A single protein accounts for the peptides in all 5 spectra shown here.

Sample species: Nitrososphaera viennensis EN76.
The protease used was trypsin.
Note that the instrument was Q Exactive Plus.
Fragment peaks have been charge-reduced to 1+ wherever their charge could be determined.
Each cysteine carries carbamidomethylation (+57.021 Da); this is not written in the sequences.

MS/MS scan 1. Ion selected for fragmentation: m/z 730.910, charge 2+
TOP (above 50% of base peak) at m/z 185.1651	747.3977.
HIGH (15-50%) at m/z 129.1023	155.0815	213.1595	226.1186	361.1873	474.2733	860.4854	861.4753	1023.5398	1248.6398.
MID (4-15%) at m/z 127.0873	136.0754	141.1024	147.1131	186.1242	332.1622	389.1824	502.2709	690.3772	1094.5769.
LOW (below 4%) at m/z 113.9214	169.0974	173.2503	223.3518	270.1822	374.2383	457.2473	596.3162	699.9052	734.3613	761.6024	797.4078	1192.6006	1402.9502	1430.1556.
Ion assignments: y1 (147.11); y3 (374.24); y6 (690.38); y7 (747.40); y8 (860.49); y9 (1023.54); y10 (1094.58); y11^2 (596.32); y12 (1248.64); b2 (213.16); b3 (270.18); y1-H2O (129.10); a2 (185.17); int GP-CO (127.09); int PA-CO (141.10); int GP (155.08); int PA (169.10); int GPA (226.12); int PAY (332.16); int GPAY (389.18); Imm-Y (136.08)
Best hit: IVGPAYIGSQTQVK (confidence 99%)

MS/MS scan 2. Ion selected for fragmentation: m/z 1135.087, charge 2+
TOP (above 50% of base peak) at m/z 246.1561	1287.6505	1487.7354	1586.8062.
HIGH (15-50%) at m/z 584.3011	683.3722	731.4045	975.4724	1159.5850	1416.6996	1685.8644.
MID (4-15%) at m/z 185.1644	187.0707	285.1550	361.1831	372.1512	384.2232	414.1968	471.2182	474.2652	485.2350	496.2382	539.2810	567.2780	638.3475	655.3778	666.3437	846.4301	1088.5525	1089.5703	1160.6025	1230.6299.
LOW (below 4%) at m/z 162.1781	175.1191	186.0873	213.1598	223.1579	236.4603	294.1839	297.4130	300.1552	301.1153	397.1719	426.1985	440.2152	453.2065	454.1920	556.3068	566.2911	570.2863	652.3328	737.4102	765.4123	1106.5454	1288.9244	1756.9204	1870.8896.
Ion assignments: y1 (175.12); y2 (246.16); y3 (361.18); y4 (474.27); y7 (731.40); y8 (846.43); y9 (975.47); y10 (1088.55); y11 (1159.59); y12 (1230.63); y13 (1287.65); y14 (1416.70); y15 (1487.74); y16 (1586.81); y17 (1685.86); y18 (1756.92); b2 (213.16); b6 (584.30); b7 (683.37); y5-NH3 (556.31); b5-NH3 (496.24); b6-H2O (566.29); b6-NH3 (567.28); b7-NH3 (666.34); b8-NH3 (765.41); a2 (185.16); a7 (655.38); int NA (186.09); int GE (187.07); int NAV (285.16); int LGE (300.16); int GEN (301.12); int GENA (372.15); int NAVV (384.22); int LGEN (414.20)
Best hit: VLGENAVVAEGAAIEDGTVLDAR (confidence 99%)

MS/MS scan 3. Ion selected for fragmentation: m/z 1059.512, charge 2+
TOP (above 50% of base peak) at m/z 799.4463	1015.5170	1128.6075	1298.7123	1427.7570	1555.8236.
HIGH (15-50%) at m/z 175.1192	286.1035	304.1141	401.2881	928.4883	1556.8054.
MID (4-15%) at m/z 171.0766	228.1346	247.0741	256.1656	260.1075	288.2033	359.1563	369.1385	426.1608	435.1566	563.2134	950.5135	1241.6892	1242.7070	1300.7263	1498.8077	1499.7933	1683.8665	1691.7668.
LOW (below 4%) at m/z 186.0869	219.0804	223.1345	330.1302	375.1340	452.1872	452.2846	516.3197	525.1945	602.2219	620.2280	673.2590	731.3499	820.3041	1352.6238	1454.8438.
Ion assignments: y1 (175.12); y2 (288.20); y3 (401.29); y4 (516.32); y6 (799.45); y7 (928.49); y8 (1015.52); y9 (1128.61); y10 (1241.69); y11 (1298.71); y12 (1427.76); y14 (1555.82); y15 (1683.87); b3 (304.11); b4 (435.16); b5 (563.21); b6 (620.23); b2-H2O (171.08); b3-H2O (286.10); b6-H2O (602.22); b7-H2O (673.26); int QG (186.09); int DM-CO (219.08); int DM (247.07); int MQ (260.11); int DMQ (375.13)
Best hit: STDMQGAEGLLSEPWDLIR (confidence 99%)

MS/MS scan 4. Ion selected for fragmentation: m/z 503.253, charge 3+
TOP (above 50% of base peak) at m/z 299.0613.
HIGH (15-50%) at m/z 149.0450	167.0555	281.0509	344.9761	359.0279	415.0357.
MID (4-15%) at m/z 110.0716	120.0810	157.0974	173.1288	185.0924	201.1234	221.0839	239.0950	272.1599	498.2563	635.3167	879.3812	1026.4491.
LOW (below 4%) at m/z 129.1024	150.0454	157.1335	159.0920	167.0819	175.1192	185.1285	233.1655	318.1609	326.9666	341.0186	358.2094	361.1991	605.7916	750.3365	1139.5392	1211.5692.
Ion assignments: y1 (175.12); y2 (361.20); y3 (498.26); y4 (635.32); y4^2 (318.16); y5 (750.34); y6 (879.38); y7 (1026.45); y8 (1139.54); y9^2 (605.79); b2 (185.09); b2-H2O (167.08); a2 (157.10); Imm-H (110.07); Imm-F (120.08); Imm-W (159.09)
Best hit: PSIALFEDHHWR (confidence 99%)

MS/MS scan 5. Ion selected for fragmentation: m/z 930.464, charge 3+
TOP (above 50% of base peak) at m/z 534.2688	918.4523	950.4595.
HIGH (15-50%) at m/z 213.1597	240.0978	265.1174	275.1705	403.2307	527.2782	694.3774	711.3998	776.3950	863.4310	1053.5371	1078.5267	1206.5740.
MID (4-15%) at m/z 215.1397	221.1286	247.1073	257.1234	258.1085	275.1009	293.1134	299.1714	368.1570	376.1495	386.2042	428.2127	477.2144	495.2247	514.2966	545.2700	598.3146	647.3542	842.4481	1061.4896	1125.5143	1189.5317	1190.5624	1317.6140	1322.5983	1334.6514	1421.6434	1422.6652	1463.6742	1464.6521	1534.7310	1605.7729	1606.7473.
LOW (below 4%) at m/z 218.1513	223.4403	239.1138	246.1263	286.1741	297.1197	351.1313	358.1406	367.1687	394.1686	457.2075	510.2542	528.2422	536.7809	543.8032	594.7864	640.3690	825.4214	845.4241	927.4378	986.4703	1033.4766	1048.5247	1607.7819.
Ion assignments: y2 (218.15); y3 (275.17); y4 (403.23); y5 (534.27); y6 (647.35); y7 (776.40); y8 (863.43); y9 (950.46); y10 (1078.53); y11 (1206.57); y12 (1334.65); y13 (1463.67); y14 (1534.73); y15 (1605.77); b2 (213.16); b5 (527.28); b6 (640.37); b7 (711.40); b8 (842.45); y4-NH3 (386.20); y8-H2O (845.42); y10-NH3 (1061.49); y11-NH3 (1189.53); y11-H2O^2 (594.79); y12-NH3 (1317.61); b5-NH3 (510.25); b7-NH3 (694.38); b8-NH3 (825.42); b10-H2O (1053.54); int TI (215.14); int EQ-H2O (240.10); int QQ (257.12); int EQ (258.11); int TIA (286.17); int NAL (299.17); int LENA (428.21); int AEQQ (457.21)
Best hit: VLENALAMQTIAAEQQQSSEIMQGAK (confidence 99%)

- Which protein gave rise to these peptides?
  Putative glucosamine-1-phosphate N-acetyltransferase (NVIE_006810, A0A060HMT9).

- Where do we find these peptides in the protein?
  PSIALFEDHHWR (2-13), STDMQGAEGLLSEPWDLIR (141-159), VLENALAMQTIAAEQQQSSEIMQGAK (160-185), VLGENAVVAEGAAIEDGTVLDAR (186-208), IVGPAYIGSQTQVK (225-238).

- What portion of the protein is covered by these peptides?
  Residue count: 94 covered of 418 total (22%).